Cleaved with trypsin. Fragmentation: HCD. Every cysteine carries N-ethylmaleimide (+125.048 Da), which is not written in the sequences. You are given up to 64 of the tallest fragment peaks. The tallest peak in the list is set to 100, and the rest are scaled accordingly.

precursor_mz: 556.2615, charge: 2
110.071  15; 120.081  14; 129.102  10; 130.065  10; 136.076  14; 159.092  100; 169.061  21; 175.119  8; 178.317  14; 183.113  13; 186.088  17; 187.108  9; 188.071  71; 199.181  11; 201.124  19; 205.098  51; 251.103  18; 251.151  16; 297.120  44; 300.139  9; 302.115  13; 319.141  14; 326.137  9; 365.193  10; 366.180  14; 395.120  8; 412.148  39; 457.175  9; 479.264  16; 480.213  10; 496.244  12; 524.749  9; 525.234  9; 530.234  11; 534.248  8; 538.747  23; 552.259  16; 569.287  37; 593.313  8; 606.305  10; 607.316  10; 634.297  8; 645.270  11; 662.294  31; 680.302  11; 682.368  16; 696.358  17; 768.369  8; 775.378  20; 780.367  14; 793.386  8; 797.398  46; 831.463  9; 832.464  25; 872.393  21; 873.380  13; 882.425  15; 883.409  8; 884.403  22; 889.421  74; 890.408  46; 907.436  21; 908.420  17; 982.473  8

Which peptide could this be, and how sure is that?
EGQDIHINW 99%

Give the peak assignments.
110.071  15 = Imm-H; 120.081  14 = none; 129.102  10 = none; 130.065  10 = none; 136.076  14 = none; 159.092  100 = Imm-W; 169.061  21 = b2-H2O; 175.119  8 = none; 178.317  14 = none; 183.113  13 = none; 186.088  17 = internal-GQ; 187.108  9 = none; 188.071  71 = none; 199.181  11 = none; 201.124  19 = none; 205.098  51 = y1; 251.103  18 = none; 251.151  16 = internal-IH; 297.120  44 = b3-H2O; 300.139  9 = none; 302.115  13 = y2-NH3; 319.141  14 = y2; 326.137  9 = none; 365.193  10 = internal-HIN; 366.180  14 = internal-DIH; 395.120  8 = none; 412.148  39 = b4-H2O; 457.175  9 = none; 479.264  16 = internal-DIHI; 480.213  10 = none; 496.244  12 = none; 524.749  9 = none; 525.234  9 = b5-H2O; 530.234  11 = none; 534.248  8 = none; 538.747  23 = none; 552.259  16 = y4-NH3; 569.287  37 = y4; 593.313  8 = none; 606.305  10 = none; 607.316  10 = none; 634.297  8 = none; 645.270  11 = none; 662.294  31 = b6-H2O; 680.302  11 = b6; 682.368  16 = y5; 696.358  17 = none; 768.369  8 = none; 775.378  20 = b7-H2O; 780.367  14 = y6-NH3; 793.386  8 = b7; 797.398  46 = y6; 831.463  9 = none; 832.464  25 = none; 872.393  21 = none; 873.380  13 = none; 882.425  15 = none; 883.409  8 = none; 884.403  22 = none; 889.421  74 = b8-H2O; 890.408  46 = b8-NH3; 907.436  21 = b8; 908.420  17 = y7-NH3; 982.473  8 = y8

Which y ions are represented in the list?
y1, y2, y4, y5, y6 and y8.

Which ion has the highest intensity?
That's Imm-W at m/z 159.092, in other words the immonium ion of tryptophan.

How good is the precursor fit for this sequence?
The m/z calculates to 556.2620, so the error is -0.9 ppm.

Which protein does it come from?
6-phosphogluconate dehydrogenase, decarboxylating (AAT19DRAFT_15167, A0A2T0A6H7, Rhodotorula toruloides), residues 469 to 477; the same sequence is also encoded elsewhere (other genes: 1).